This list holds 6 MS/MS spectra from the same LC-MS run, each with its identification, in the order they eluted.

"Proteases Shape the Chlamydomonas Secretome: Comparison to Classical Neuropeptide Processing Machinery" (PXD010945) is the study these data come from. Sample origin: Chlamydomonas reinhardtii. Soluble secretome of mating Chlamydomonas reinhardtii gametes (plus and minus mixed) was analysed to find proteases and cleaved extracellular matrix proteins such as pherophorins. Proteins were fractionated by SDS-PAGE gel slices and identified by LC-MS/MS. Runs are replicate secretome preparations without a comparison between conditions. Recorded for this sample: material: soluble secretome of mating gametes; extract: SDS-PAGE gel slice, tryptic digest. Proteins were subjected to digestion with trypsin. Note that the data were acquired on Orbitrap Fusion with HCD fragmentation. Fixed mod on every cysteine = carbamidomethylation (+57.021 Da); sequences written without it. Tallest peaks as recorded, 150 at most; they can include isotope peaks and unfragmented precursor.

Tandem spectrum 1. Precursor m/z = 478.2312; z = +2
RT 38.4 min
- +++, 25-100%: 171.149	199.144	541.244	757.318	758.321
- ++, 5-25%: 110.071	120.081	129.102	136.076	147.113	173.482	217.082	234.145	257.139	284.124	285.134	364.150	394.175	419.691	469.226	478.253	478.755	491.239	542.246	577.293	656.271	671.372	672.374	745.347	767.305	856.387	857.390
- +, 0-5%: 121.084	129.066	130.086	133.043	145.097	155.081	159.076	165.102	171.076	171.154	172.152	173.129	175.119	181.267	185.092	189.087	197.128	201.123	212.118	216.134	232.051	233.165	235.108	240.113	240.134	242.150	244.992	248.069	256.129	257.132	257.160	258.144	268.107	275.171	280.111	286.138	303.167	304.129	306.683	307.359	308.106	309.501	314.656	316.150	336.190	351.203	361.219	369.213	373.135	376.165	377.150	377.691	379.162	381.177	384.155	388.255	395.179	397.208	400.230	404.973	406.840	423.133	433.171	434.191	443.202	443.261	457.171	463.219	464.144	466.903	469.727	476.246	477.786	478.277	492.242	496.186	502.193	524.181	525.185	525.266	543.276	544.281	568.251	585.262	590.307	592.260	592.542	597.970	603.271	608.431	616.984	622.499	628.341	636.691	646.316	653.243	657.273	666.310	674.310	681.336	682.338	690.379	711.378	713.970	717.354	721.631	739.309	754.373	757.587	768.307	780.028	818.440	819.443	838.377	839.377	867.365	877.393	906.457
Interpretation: VVTDFCSK
Confidence: 99%
Modified residues: only the fixed ones | Share of listed intensity explained: 60% | Residues the ladder does not order: none
Annotated peaks:
immonium F	120.081
immonium F M+1	121.084
y1-H2O	129.102
y1-NH3	130.086
immonium C(cam)	133.043
y1	147.113
a2	171.149
a2 M+1	172.152
int VT-CO	173.129
int TD-CO	189.087
b2	199.144
int VT	201.123
y2-H2O	216.134
int TD	217.082
y2	234.145
int CS	248.069
int FC-CO	280.111
int FC	308.106
int VTD	316.150
int TDF	364.150
y3-H2O	376.165
y3-NH3	377.150
y6++	379.162
y3	394.175
y3 M+1	395.179
b4-H2O	397.208
y7-H2O++	419.691
int DFC	423.133
int VTDF	463.219
prec-H2O++	469.226
prec-H2O++ M+1	469.727
int TDFC	524.181
int TDFC M+1	525.185
y4	541.244
y4 M+1	542.246
y5	656.271
y5 M+1	657.273
y6-H2O	739.309
y6	757.318
y6 M+1	758.321
y7-H2O	838.377
y7-H2O M+1	839.377
y7	856.387
y7 M+1	857.390
Probably co-isolated: TREESAALTDSVR, charge 3, m/z 478.91; its peaks: y1 175.119, y3 361.219, y4 476.246, y5 577.293, b5 603.271, b6 674.310, y6 690.379, b7 745.347

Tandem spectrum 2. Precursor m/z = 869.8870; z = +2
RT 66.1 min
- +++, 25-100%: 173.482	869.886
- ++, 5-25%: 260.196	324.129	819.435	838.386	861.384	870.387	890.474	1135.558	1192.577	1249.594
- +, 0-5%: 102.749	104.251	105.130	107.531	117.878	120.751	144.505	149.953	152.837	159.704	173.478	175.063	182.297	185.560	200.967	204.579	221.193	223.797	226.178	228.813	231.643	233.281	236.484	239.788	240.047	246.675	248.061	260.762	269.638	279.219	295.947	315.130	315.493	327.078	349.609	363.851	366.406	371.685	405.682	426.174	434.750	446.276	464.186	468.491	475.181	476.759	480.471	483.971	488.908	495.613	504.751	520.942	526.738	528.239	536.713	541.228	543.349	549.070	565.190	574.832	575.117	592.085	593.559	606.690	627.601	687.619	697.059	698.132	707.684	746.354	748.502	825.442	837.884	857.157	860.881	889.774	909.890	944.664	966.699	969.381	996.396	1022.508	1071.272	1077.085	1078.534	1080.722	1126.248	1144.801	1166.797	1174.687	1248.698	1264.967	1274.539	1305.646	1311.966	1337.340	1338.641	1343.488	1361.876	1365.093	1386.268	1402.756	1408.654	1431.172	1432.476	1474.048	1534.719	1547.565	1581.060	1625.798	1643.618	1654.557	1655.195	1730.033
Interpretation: GGGGGGM(+15.99)GGGGMAGGGTTWLK
Confidence: 90%
Modified residues: oxidation on M7 | Share of listed intensity explained: 19% | Residues the ladder does not order: G1-M7, G11-M12, G14-T18, L20-K21
Annotated peaks:
y2	260.196
b7-CH4SO	426.174
y3	446.276
y8	819.435
prec-CH4SO++	837.884
prec-H2O++	860.881
prec-H2O++ M+1	861.384
prec++	869.886
prec++ M+1	870.387
y9	890.474
y11	1078.534
y12	1135.558
y13	1192.577
y14	1249.594

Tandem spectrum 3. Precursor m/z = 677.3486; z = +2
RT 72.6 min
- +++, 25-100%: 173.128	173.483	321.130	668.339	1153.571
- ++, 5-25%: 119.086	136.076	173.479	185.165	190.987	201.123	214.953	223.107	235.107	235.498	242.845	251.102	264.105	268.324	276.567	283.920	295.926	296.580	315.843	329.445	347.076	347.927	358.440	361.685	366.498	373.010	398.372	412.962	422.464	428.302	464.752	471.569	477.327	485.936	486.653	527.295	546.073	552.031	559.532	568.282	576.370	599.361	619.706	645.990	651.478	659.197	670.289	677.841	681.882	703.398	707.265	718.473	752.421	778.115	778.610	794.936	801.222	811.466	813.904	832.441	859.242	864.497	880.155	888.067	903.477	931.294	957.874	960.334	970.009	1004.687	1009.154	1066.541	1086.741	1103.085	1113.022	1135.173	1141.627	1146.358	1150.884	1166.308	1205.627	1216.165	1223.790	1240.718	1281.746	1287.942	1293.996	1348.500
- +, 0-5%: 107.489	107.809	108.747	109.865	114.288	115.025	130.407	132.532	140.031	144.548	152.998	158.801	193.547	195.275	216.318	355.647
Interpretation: TVSYAEEATAALK
Confidence: 90%
Modified residues: none | Share of listed intensity explained: 22% | Residues the ladder does not order: T1-V2, E7-K13
Annotated peaks:
immonium Y	136.076
a2	173.128
b2	201.123
y11-H2O++	568.282
prec-H2O++	668.339
y7	703.398
y8	832.441
y9	903.477
y10	1066.541
y11	1153.571

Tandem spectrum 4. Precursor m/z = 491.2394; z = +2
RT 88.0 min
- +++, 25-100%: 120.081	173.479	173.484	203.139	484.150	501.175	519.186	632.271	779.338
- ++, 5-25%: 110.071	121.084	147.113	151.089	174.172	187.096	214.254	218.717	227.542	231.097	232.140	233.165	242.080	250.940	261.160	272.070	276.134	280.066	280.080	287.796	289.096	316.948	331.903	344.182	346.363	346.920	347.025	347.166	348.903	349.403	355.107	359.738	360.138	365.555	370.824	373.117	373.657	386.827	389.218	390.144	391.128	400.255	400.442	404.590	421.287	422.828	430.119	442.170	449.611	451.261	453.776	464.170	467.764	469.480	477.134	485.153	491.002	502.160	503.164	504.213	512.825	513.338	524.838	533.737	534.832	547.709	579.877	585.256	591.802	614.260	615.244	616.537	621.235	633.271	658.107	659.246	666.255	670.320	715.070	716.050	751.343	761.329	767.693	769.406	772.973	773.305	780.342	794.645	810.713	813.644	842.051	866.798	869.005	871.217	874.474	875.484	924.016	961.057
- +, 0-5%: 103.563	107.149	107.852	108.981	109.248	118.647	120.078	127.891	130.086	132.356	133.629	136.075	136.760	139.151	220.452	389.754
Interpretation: QCTEIFLA
Confidence: 99%
Modified residues: only the fixed ones | Share of listed intensity explained: 40% | Residues the ladder does not order: Q1-C2, L7-A8
Annotated peaks:
immonium F	120.081
immonium F M+1	121.084
y2	203.139
b2-NH3	272.070
b2	289.096
int TEI	344.182
b3-NH3	373.117
b3	390.144
int CTE	391.128
b4-H2O	501.175
b4-NH3	502.160
b4-NH3 M+1	503.164
int CTEI	504.213
b4	519.186
b5-H2O	614.260
b5-NH3	615.244
b5	632.271
b5 M+1	633.271
a6	751.343
b6-H2O	761.329
b6	779.338
b6 M+1	780.342

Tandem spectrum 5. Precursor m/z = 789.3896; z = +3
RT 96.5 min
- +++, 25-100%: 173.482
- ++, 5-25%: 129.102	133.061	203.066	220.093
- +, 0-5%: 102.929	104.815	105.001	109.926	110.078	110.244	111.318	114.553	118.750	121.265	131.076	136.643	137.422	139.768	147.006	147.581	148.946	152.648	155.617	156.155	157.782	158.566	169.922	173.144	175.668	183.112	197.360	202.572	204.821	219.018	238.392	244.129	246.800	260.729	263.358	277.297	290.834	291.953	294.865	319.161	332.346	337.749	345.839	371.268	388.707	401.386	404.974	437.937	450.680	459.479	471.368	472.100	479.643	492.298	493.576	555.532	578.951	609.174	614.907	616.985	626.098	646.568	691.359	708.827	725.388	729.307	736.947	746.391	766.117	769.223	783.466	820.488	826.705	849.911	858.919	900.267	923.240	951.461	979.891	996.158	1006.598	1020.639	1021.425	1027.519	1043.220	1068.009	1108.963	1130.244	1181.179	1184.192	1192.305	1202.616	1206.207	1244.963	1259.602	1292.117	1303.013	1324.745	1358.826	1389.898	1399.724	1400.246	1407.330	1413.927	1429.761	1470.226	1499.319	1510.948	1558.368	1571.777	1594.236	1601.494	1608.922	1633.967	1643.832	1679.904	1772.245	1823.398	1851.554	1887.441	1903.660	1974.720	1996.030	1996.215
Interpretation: AATVKPGESWTATVTM(+15.99)SVVDVSN
Confidence: 90%
Modified residues: oxidation on M16 | Share of listed intensity explained: 12% | Residues the ladder does not order: A1-T3, V4-W10, T11-V14, T15-D20
Annotated peaks:
y1	133.061
y2-NH3	203.066
y2	220.093
b3	244.129
y3	319.161
b14-H2O++	691.359
b17-H2O++	858.919
b10	1027.519
b14	1399.724

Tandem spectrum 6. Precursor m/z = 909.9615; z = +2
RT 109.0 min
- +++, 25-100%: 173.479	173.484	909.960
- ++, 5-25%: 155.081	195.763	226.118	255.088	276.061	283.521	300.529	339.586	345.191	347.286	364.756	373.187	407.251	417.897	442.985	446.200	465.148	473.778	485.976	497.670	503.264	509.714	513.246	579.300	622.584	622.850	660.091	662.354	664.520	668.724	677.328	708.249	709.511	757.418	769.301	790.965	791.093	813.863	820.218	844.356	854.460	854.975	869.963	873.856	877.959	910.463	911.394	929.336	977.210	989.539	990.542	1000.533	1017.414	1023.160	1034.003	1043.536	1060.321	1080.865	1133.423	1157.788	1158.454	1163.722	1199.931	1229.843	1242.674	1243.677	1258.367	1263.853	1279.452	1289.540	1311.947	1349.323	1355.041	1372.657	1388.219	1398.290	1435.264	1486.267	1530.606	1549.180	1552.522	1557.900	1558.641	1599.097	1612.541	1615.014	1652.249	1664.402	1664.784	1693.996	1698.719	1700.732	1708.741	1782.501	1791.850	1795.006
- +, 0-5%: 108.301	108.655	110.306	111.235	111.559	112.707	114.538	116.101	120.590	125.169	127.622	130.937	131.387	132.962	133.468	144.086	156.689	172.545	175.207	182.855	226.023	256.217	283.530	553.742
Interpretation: GPAFGM(+15.99)PGVLVDGMDVLK
Confidence: 90%
Modified residues: oxidation on M6 | Share of listed intensity explained: 16% | Residues the ladder does not order: G1-P2, G5-M6, P7-V9, L10-D12, G13-K18
Annotated peaks:
b2	155.081
b3	226.118
a4	345.191
b4	373.187
b6-CH4SO	513.246
y6	662.354
prec-CH4SO++	877.959
prec++	909.960
prec++ M+1	910.463
y9	989.539
y9 M+1	990.542
y12	1242.674
y12 M+1	1243.677